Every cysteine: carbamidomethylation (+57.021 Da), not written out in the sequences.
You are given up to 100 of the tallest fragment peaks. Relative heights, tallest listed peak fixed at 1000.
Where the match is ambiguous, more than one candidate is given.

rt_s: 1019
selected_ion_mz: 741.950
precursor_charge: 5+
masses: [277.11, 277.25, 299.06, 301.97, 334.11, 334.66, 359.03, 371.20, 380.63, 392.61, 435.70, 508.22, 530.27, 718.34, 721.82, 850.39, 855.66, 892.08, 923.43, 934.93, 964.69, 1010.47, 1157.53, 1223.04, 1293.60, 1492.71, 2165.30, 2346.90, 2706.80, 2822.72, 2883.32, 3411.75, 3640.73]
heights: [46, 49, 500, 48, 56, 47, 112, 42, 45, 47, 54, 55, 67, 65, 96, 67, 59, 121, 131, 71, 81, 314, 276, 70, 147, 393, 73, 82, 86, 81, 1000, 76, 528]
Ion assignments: y_7 (923.43); y_8 +S (1010.47); y_9 +F (1157.53); y_12 +PTH (1492.71); y_15^2 +FND (934.93); y_17^3 +HF (718.34); y_23 (2883.32); b_3 +M(ox)AD (334.11); b_21^3 (850.39); b_5-CH4SO (530.27)
Best candidate: M(ox)ADFLTKPIEEVYHFFNDPTHFSYLNEQEK
Reliability: good
Elemental formula: C171H241N39O52S
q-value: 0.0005
Species: Helicobacter pylori
Neutral mass: 3704.714 Da
Order not shown by the fragments: M1-D3, F4-K7, P8-Y13, H14-F15, F16-D18, P19-H21, Y24-K30

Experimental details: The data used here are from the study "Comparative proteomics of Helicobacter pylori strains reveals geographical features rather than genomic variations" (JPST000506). Conditions of this sample: organism: Helicobacter pylori. Enzyme used for proteolysis: trypsin.